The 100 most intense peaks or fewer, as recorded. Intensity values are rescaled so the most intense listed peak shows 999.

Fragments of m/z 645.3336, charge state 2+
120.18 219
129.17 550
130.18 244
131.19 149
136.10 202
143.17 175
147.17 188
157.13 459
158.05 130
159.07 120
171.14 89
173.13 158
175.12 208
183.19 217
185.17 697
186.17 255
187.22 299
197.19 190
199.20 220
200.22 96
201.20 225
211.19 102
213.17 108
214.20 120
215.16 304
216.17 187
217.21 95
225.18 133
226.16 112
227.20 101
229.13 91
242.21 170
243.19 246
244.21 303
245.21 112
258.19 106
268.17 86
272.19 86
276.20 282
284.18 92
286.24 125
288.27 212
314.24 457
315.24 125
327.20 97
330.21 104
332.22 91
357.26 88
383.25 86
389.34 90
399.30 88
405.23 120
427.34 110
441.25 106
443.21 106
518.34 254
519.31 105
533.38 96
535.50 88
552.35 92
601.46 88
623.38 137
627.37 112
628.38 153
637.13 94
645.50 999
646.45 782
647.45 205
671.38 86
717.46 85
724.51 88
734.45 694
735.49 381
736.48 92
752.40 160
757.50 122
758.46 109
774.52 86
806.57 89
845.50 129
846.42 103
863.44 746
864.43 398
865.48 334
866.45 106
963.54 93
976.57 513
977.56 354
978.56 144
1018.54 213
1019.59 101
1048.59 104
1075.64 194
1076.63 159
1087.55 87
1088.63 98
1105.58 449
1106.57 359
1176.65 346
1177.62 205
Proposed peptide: IAELESELETR
Probability correct: 99%
Modified residues: none
Mass error: +1.2 ppm
Matched intensity: 37%
Precursor neutral mass: 1288.653 Da
Peak assignments:
mz,ion
863.44,y7
185.17,b2
734.45,y6
976.57,y8
157.13,a2
314.24,b3
1105.58,y9
864.43,y7 13C
735.49,y6 13C
1106.57,y9 13C
977.56,y8 13C
1176.65,y10
276.20,y2
518.34,y4
175.12,y1
1177.62,y10 13C
286.24,a3
405.23,y3
427.34,b4
258.19,y2-H2O
519.31,y4 13C
399.30,a4
1087.55,y9-H2O or a10

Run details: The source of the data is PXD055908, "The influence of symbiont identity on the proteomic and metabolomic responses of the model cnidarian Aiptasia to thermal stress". The sample derives from Exaiptasia diaphana. Recorded for this sample: material: host tissue fraction (symbionts removed). Protein cleavage by trypsin. The instrument in this experiment was Orbitrap Fusion Lumos; ions were fragmented by HCD. Expect fragment mass errors of up to 0.5 m/z.